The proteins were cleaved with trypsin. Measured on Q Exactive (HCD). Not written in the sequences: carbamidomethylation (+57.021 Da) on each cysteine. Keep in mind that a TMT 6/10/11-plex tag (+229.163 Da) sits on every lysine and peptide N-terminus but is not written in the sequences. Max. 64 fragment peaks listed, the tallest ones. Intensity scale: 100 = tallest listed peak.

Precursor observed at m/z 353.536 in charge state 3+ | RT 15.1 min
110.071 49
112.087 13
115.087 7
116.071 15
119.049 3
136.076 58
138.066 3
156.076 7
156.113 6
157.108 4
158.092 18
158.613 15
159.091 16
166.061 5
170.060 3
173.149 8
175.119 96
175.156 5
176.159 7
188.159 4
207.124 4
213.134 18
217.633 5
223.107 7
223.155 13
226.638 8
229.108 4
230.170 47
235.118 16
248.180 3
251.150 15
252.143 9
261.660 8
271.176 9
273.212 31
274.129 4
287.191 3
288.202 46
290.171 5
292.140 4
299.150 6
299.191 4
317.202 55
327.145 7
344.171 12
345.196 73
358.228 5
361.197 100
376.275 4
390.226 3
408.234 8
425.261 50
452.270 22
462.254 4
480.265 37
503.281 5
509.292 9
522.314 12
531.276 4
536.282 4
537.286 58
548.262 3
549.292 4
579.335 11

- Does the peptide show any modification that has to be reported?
  No, there is none to report.

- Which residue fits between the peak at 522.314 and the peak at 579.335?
  The peaks are 57.021 apart, matching glycine (G) with residue mass 57.021.

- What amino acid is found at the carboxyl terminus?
  R (arginine).

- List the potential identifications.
  * SYGPHLR (high, 99%)

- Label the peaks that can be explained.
  imm H at 110.071; imm R-NH3 at 112.087; imm Y at 136.076; y1-H2O at 157.108; y1-NH3 at 158.092; y1 at 175.119; int(PH-CO) at 207.124; y3^2 at 213.134; int(HL-CO) at 223.155; cleaved tag at 230.170; int(PH) at 235.118; int(HL) at 251.150; y4^2 at 261.660; y2-NH3 at 271.176; y2 at 288.202; y5^2 at 290.171; int(GPH) at 292.140; b1 at 317.202; y3-NH3 at 408.234; y3 at 425.261; a2 at 452.270; b2-H2O at 462.254; b2 at 480.265; a3 at 509.292; y4 at 522.314; b3 at 537.286; y5 at 579.335

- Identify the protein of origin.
  Keratocan (KERA, O60938), residues 317 to 323.

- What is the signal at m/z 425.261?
  The signal at m/z 425.261 is annotated y3: the last 3 residues (HLR), charge 1+.